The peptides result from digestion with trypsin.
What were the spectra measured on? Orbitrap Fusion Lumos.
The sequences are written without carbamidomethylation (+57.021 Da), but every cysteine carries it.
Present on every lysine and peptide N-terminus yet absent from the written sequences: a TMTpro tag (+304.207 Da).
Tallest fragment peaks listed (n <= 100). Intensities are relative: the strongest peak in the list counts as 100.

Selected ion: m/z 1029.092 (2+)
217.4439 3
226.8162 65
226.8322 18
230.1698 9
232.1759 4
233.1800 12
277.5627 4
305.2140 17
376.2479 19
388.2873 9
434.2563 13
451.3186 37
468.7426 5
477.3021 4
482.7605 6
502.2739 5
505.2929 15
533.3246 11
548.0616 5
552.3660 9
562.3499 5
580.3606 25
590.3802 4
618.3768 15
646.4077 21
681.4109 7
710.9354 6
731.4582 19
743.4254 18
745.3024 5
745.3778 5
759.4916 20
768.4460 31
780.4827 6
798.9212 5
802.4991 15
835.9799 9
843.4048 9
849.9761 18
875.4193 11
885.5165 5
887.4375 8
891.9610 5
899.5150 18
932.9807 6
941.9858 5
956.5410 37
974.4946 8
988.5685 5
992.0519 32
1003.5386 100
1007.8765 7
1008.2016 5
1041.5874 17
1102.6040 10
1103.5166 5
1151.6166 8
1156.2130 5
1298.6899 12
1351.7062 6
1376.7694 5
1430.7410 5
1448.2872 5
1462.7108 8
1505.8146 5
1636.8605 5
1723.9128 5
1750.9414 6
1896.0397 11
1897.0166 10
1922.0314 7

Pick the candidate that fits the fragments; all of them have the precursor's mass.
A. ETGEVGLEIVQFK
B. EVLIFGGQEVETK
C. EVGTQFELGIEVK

Option B, EVLIFGGQEVETK.

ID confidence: 99%
Ions assigned: 451.3186 = y1 | 552.3660 = y2 | 681.4109 = y3 | 780.4827 = y4 | 1151.6166 = y8 | 1298.6899 = y9 | 434.2563 = b1 | 533.3246 = b2 | 646.4077 = b3 | 759.4916 = b4 | 1376.7694 = b10 | 1505.8146 = b11 | 305.2140 = whole tag